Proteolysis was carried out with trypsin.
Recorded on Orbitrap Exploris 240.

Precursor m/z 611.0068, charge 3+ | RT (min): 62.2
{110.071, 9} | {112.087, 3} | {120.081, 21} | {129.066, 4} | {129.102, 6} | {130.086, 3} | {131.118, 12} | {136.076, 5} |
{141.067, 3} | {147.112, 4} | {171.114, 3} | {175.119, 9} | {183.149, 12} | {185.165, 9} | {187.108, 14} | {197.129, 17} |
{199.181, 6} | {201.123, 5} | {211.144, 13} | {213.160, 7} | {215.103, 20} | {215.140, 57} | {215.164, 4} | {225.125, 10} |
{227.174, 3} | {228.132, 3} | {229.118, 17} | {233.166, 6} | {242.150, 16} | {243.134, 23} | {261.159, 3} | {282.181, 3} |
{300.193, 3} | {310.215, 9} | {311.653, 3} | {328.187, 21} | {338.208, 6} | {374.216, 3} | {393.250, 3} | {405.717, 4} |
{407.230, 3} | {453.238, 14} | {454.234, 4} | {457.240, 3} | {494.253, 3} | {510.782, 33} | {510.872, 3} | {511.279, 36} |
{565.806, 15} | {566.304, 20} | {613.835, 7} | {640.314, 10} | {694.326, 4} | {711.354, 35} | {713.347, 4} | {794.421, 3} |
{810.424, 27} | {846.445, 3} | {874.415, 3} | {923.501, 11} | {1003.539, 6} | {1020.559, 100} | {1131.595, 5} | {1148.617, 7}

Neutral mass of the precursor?
It comes to 1829.999 Da, via (m/z − 1.00728) × 3.

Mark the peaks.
[(1020.56, "y9+"), (215.14, "a2+"), (511.28, "y4+"), (711.35, "y6+"), (510.78, "y9++"), (810.42, "y7+"), (243.13, "b2+"), (328.19, "int(IDV)"), (566.30, "y10-NH3++"), (215.10, "int(DV)"), (229.12, "int(ID)"), (242.15, "int(LQ)"), (565.81, "y10-H2O++"), (187.11, "int(DV-CO)"), (453.24, "b4-H2O+"), (211.14, "int(PL)"), (183.15, "int(PL-CO)"), (923.50, "y8+"), (640.31, "y5+"), (225.13, "b2-H2O+"), (110.07, "imm(H)"), (175.12, "y1+"), (185.17, "int(VL-CO)"), (310.22, "int(PLV)"), (213.16, "int(VL)"), (1148.62, "y10+"), (199.18, "int(LI-CO)"), (1003.54, "y9-NH3+"), (338.21, "b3-H2O+"), (1131.60, "y10-NH3+"), (201.12, "int(ID-CO)"), (405.72, "y7++"), (694.33, "y6-NH3+"), (171.11, "int(VA)"), (112.09, "imm(R-NH3)"), (494.25, "y4-NH3+"), (374.22, "y3+"), (227.17, "int(LI)"), (794.42, "b7-NH3+"), (311.65, "y5-H2O++")]

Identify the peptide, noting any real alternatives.
ELIDVLQPLVAEHQAR
Certainty: 0.99